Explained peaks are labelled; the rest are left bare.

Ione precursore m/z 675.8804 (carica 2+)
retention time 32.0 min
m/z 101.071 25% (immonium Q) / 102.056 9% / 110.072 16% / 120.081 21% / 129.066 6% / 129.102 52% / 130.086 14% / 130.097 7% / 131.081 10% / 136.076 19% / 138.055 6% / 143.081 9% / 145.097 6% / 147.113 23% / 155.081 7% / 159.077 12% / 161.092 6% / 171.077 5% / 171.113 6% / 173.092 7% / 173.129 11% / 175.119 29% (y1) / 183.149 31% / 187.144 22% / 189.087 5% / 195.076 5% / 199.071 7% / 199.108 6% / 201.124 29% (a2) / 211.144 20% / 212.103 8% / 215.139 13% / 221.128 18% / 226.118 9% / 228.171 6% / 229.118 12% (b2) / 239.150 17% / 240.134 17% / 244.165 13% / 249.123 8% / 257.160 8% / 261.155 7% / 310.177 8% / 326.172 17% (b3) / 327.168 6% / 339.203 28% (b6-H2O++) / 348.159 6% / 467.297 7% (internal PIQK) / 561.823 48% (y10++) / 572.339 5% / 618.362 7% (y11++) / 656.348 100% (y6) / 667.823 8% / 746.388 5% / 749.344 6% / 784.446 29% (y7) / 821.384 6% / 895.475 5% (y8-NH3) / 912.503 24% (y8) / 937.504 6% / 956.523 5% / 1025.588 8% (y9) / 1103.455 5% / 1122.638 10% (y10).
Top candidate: DLPIQKPGQAQR (confident)
Modifications: none | Molecular formula: C58H99N19O18 | Calculated mass: 1349.7415 Da | Error: +3.5 ppm | Cleavages seen: 7 of 11 | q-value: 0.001 | Protein match: Transcription factor (stwl, Q24156) | Location: 340-351 | Taxon: Drosophila melanogaster | Precursor neutral mass: 1349.746 Da | Order not fixed by the main ion series: P7-Q11

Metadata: Sample from Drosophila melanogaster. The enzyme used for digestion was trypsin. Note that the data were acquired on Q Exactive with HCD fragmentation.